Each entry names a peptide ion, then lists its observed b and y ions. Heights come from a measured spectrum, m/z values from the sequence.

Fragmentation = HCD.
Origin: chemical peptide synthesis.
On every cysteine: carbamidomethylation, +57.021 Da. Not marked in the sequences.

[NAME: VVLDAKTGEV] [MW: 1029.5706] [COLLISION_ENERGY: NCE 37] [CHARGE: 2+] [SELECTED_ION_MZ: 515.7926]
m/z | norm. int. | Annotation
:--- | :--- | :---
199.144 | 100 | b2
604.330 | 48 | y6
832.441 | 42 | y8
719.357 | 40 | y7
533.293 | 28 | y5
118.086 | 9 | y1
405.198 | 8 | y4
931.509 | 4 | y9
247.129 | 2 | y2
427.255 | 2 | b4
312.228 | 1 | b3
913.499 | 1 | b9
416.724 | 1 | y8(2+)
304.150 | 1 | y3

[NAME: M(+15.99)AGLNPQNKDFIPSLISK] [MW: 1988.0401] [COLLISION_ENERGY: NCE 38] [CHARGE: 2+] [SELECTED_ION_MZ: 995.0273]
m/z | norm. int. | Annotation
:--- | :--- | :---
219.080 | 100 | b2
644.398 | 83 | y6
234.145 | 75 | y2
276.101 | 64 | b3
147.113 | 35 | y1
347.229 | 29 | y3
389.185 | 13 | b4
503.228 | 13 | b5
460.313 | 12 | y4
1486.826 | 10 | y13
547.345 | 10 | y5
728.340 | 9 | b7
1232.573 | 9 | b11
1085.504 | 7 | b10

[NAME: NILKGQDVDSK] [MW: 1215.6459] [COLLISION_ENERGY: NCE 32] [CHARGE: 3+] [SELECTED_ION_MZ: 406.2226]
m/z | norm. int. | Annotation
:--- | :--- | :---
234.145 | 100 | y2
748.347 | 79 | y7
438.725 | 36 | y8(2+)
349.172 | 34 | y3
448.240 | 19 | y4
147.113 | 19 | y1
495.267 | 17 | y9(2+)
563.267 | 17 | y5
876.442 | 10 | y8
228.134 | 6 | b2
691.326 | 3 | y6
769.420 | 1 | b7
989.526 | 1 | y9

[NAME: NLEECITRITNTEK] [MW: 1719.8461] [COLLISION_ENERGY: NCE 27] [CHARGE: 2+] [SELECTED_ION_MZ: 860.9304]
m/z | norm. int. | Annotation
:--- | :--- | :---
747.367 | 100 | y12(2+)
228.134 | 79 | b2
1493.726 | 75 | y12
1574.748 | 69 | b13
1364.684 | 68 | y11
682.846 | 61 | y11(2+)
592.294 | 52 | y5
1129.567 | 51 | b9
1235.641 | 50 | y10
147.113 | 50 | y1
377.203 | 49 | y3
1230.615 | 44 | b10
1016.483 | 44 | b8
962.527 | 41 | y8
1344.658 | 38 | b11
491.246 | 36 | y4
357.177 | 34 | b3
1445.705 | 33 | b12
618.324 | 29 | y10(2+)
1075.611 | 29 | y9
723.356 | 25 | b12(2+)
803.909 | 25 | y13(2+)
276.155 | 19 | y2
705.378 | 17 | y6
787.878 | 17 | b13(2+)
486.219 | 16 | b4

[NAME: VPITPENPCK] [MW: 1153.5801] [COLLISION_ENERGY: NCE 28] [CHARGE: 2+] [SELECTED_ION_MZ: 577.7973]
m/z | norm. int. | Annotation
:--- | :--- | :---
528.263 | 100 | y9(2+)
744.334 | 58 | y6
845.382 | 46 | y7
958.466 | 26 | y8
197.128 | 20 | b2
411.260 | 13 | b4
404.196 | 8 | y3
310.213 | 8 | b3
1055.519 | 7 | y9
372.671 | 7 | y6(2+)
518.239 | 4 | y4
423.195 | 4 | y7(2+)
751.398 | 3 | b7
147.113 | 2 | y1
647.282 | 1 | y5
307.143 | 1 | y2
637.356 | 1 | b6
1008.482 | 1 | b9
479.737 | 1 | y8(2+)

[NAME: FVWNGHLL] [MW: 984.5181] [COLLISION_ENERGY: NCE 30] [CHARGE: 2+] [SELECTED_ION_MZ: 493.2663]
m/z | norm. int. | Annotation
:--- | :--- | :---
739.389 | 100 | y6
553.309 | 23 | y5
247.144 | 22 | b2
439.266 | 16 | y4
382.245 | 14 | y3
838.457 | 10 | y7
132.102 | 6 | y1
370.198 | 3 | y6(2+)
245.186 | 2 | y2

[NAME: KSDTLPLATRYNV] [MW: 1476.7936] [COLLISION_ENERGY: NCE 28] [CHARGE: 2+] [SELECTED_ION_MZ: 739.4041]
m/z | norm. int. | Annotation
:--- | :--- | :---
933.515 | 100 | y8
545.293 | 34 | b5
331.161 | 13 | b3
723.378 | 8 | y6
1046.599 | 8 | y9
1147.647 | 7 | y10
680.865 | 6 | b12(2+)
652.341 | 5 | y5
216.134 | 5 | b2
836.462 | 4 | y7
1262.674 | 4 | y11
1349.706 | 4 | y12
432.209 | 4 | b4
755.430 | 3 | b7
826.467 | 2 | b8
467.261 | 2 | y8(2+)
551.294 | 2 | y4
623.843 | 2 | b11(2+)
542.311 | 2 | b10(2+)
642.346 | 1 | b6
395.193 | 1 | y3
232.129 | 1 | y2
927.515 | 1 | b9
1083.616 | 1 | b10
523.803 | 1 | y9(2+)
675.357 | 1 | y12(2+)
118.086 | 1 | y1

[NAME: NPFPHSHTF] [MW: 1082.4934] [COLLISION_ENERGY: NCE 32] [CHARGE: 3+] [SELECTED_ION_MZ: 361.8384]
m/z | norm. int. | Annotation
:--- | :--- | :---
166.086 | 100 | y1
363.172 | 62 | y6(2+)
267.134 | 38 | y2
725.337 | 30 | y6
628.284 | 28 | y5
491.225 | 25 | y4
314.646 | 24 | y5(2+)
404.193 | 23 | y3

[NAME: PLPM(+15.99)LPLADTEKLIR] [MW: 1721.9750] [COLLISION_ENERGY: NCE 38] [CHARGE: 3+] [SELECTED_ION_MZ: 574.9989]
m/z | norm. int. | Annotation
:--- | :--- | :---
175.119 | 100 | y1
1155.673 | 67 | y10
578.340 | 60 | y10(2+)
211.144 | 58 | b2
945.536 | 42 | y8
1065.565 | 32 | b10
759.472 | 28 | y6
874.499 | 28 | y7
473.272 | 27 | y8(2+)
529.382 | 23 | y4
401.287 | 21 | y3
1058.620 | 15 | y9
1268.757 | 15 | y11
288.203 | 14 | y2
380.240 | 13 | y6(2+)

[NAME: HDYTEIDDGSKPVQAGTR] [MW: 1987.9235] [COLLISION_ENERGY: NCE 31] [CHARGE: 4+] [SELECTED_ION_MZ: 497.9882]
m/z | norm. int. | Annotation
:--- | :--- | :---
728.405 | 100 | y7
646.247 | 85 | b5
615.807 | 71 | y12(2+)
558.294 | 42 | y11(2+)
500.780 | 38 | y10(2+)
404.225 | 29 | y4
253.093 | 24 | b2
517.204 | 14 | b4
333.188 | 13 | y3
532.284 | 12 | y5
175.119 | 11 | y1
416.156 | 9 | b3
759.331 | 8 | b6
428.754 | 7 | y8(2+)
631.352 | 7 | y6
856.500 | 6 | y8
672.349 | 6 | y13(2+)
364.706 | 4 | y7(2+)
874.358 | 3 | b7

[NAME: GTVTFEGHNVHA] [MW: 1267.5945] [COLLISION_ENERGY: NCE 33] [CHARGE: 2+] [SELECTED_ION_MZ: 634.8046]
m/z | norm. int. | Annotation
:--- | :--- | :---
635.304 | 100 | b6
1011.464 | 86 | y9
910.417 | 60 | y8
506.236 | 58 | y9(2+)
227.114 | 57 | y2
763.348 | 55 | y7
159.076 | 32 | b2
359.193 | 29 | b4
455.712 | 28 | y8(2+)
577.284 | 23 | y5
440.225 | 23 | y4
1042.495 | 20 | b10
555.770 | 19 | y10(2+)
1110.533 | 18 | y10
258.145 | 15 | b3
590.281 | 12 | b11(2+)
326.182 | 10 | y3
943.427 | 9 | b9
317.656 | 5 | y6(2+)

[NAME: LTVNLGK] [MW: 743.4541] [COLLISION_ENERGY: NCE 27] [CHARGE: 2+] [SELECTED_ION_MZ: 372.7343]
m/z | norm. int. | Annotation
:--- | :--- | :---
631.377 | 100 | y6
530.330 | 86 | y5
431.261 | 34 | y4
317.218 | 23 | y3
215.139 | 22 | b2
204.134 | 20 | y2
147.113 | 5 | y1
428.250 | 4 | b4
265.668 | 1 | y5(2+)
316.192 | 1 | y6(2+)